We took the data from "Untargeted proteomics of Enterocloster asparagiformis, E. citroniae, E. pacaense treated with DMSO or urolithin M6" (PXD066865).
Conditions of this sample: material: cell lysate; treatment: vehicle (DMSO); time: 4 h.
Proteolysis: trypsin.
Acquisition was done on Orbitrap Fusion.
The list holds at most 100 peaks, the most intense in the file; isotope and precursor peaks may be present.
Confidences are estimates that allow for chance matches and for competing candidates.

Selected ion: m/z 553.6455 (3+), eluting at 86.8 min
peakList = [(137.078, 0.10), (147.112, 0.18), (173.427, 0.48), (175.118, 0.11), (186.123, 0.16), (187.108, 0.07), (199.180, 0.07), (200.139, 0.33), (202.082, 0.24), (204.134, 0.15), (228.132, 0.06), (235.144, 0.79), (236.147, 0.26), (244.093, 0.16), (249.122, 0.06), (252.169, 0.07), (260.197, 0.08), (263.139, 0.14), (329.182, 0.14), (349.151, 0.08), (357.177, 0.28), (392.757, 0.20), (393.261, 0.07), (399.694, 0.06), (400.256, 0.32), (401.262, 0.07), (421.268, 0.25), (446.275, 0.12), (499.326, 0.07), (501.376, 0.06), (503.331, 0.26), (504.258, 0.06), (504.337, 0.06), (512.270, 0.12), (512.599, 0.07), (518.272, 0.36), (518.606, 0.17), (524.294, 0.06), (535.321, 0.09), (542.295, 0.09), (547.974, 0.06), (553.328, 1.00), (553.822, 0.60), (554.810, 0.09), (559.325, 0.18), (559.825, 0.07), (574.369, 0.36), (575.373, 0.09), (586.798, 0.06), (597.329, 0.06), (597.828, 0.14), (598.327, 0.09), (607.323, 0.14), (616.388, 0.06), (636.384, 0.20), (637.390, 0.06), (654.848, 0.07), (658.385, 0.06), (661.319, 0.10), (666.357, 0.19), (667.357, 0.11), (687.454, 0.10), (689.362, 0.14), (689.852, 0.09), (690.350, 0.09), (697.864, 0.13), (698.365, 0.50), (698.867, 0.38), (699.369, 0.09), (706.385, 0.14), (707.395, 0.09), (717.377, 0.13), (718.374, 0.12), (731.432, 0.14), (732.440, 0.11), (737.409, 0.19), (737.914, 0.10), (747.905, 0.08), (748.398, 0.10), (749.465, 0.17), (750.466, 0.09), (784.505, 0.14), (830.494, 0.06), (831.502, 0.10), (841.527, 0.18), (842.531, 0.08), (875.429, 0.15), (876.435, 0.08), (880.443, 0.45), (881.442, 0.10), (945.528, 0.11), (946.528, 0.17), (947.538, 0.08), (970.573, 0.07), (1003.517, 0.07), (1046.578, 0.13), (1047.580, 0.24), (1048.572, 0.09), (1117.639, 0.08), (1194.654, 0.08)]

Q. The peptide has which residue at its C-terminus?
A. Arginine (R)

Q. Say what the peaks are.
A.
y1+	175.12
b2+	186.12
y3-NH3++	200.14
y4++	252.17
b5-NH3++	263.14
int. DQI	357.18
y7++	392.76
y7++ isotope	393.26
int. ASLK	400.26
int. ASLK isotope	401.26
y8++	421.27
y4+	503.33
y4+ isotope	504.34
b5+	542.30
precursor-NH3+++	547.97
y10++	559.33
y10++ isotope	559.83
y5+	574.37
y5+ isotope	575.37
y6+	687.45
b6+	689.36
y13++	737.41
y13++ isotope	737.91
y7+	784.51
y8+	841.53
y8+ isotope	842.53
b8+	875.43
b8+ isotope	876.44
y9+	970.57
y10+	1117.64

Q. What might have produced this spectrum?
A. GKDQIFEGPLASLKR (0.99)
Apparently also in the isolation window: YVSNFTDVDDKIIK (3+, m/z 552.95): y1+ 147.11, y2+ 260.20, y4+ 501.38, y6+ 731.43, y8+ 945.53, y9+ 1046.58